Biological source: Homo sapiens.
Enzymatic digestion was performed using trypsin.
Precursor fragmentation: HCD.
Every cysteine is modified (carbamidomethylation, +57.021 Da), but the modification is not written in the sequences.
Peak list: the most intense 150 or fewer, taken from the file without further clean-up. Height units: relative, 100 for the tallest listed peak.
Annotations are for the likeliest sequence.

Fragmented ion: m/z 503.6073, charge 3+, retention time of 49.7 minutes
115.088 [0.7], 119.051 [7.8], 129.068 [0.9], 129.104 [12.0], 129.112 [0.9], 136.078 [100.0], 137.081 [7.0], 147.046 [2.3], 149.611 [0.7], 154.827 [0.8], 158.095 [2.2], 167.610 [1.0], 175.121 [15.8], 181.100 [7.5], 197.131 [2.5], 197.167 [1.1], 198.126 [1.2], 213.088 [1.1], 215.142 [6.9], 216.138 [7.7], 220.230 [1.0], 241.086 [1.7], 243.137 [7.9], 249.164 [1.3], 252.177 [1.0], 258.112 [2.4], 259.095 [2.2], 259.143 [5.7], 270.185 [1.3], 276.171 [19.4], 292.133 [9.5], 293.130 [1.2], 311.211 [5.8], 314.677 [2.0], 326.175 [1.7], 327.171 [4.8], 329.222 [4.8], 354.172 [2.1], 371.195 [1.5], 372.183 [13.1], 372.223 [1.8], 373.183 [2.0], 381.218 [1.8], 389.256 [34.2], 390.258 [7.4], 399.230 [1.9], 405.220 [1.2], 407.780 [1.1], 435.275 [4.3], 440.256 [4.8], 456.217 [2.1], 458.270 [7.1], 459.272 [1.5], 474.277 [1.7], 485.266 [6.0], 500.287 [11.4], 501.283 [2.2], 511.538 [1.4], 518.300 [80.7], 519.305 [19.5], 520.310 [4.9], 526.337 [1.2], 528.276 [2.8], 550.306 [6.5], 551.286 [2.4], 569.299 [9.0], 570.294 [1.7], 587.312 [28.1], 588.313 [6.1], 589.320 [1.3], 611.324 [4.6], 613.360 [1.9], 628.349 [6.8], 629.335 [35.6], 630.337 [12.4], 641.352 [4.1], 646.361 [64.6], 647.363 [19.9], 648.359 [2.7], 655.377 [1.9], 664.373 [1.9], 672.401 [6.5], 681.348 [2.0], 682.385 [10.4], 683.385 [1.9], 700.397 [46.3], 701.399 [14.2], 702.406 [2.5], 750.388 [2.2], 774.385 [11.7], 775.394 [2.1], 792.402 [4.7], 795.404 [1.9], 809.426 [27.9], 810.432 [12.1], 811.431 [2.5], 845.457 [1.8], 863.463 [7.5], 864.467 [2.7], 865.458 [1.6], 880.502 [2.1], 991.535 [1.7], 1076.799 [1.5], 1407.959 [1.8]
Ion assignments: [(175.121, "y1 +R"), (276.171, "y2 +T"), (389.256, "y3 +L"), (518.300, "y4 +E"), (646.361, "y5 +Q"), (809.426, "y6 +Y"), (405.220, "y6++"), (216.138, "b2 +SK"), (329.222, "b3 +L"), (458.270, "b4 +Q(+0.98)"), (587.312, "b5 +E"), (700.397, "b6 +I"), (863.463, "b7 +Y"), (158.095, "y1-NH3"), (259.143, "y2-NH3"), (500.287, "y4-H2O"), (628.349, "y5-H2O"), (629.335, "y5-NH3"), (314.677, "y5-H2O++"), (792.402, "y6-NH3"), (198.126, "b2-H2O"), (311.211, "b3-H2O"), (440.256, "b4-H2O"), (569.299, "b5-H2O"), (682.385, "b6-H2O"), (845.457, "b7-H2O"), (672.401, "a6"), (197.131, "internal LT-H2O"), (215.142, "internal LT"), (241.086, "internal Q(+0.98)E-H2O"), (243.137, "internal LQ(+0.98)"), (258.112, "internal QE"), (259.095, "internal Q(+0.98)E"), (292.133, "internal YQ"), (354.172, "internal LQ(+0.98)E-H2O"), (371.195, "internal QEL"), (372.183, "internal LQ(+0.98)E"), (485.266, "internal LQ(+0.98)EI"), (136.078, "imm Y"), (137.081, "imm Y 13C"), (373.183, "internal LQ(+0.98)E 13C"), (390.258, "y3 13C"), (459.272, "b4 13C"), (519.305, "y4 13C"), (520.310, "y4 13C2"), (588.313, "b5 13C"), (589.320, "b5 13C2"), (630.337, "y5-NH3 13C"), (647.363, "y5 13C"), (683.385, "b6-H2O 13C"), (701.399, "b6 13C"), (702.406, "b6 13C2"), (810.432, "y6 13C"), (811.431, "y6 13C2"), (864.467, "b7 13C")]
ID: SKLQ(+0.98)EIYQELTR [confident, 99%]
Formula: C66H109N17O23
Calculated monoisotopic mass: 1507.7882 Da
Mass error: +7.8 ppm
Intensity explained: 85%
Backbone bonds with an ion: 10 of 11
Precursor neutral mass: 1507.800 Da
Stretches of unproven order: S1-K2